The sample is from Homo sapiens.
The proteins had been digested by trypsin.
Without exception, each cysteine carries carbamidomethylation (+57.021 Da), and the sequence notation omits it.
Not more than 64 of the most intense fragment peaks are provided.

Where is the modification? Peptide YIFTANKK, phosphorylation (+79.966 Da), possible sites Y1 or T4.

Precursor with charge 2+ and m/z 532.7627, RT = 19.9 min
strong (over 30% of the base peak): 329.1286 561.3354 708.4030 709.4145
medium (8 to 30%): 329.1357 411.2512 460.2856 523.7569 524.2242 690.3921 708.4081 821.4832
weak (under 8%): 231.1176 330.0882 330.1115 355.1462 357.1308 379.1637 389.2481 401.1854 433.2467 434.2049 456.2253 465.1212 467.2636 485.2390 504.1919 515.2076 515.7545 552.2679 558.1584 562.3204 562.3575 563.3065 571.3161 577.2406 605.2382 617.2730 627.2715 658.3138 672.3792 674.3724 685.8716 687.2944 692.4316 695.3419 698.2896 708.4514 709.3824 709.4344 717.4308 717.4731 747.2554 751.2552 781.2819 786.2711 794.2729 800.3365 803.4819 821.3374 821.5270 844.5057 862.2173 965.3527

Position of the modification: Y1. Written out: Y[Phospho]IFTANKK. Putting the modification on Y1 matches y7²⁺ at 411.2512, y5 at 561.3354 and y6 at 708.4030; putting it on T4 does not.

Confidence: 0.99
Identified fragments:
329.1286 a2
389.2481 y3
411.2512 y7²⁺
433.2467 int. IFTA
434.2049 int. FTAN
460.2856 y4
504.1919 b3
523.7569 precursor-H2O²⁺
561.3354 y5
577.2406 a4
605.2382 b4
690.3921 y6-H2O
708.4030 y6
803.4819 y7-H2O
821.4832 y7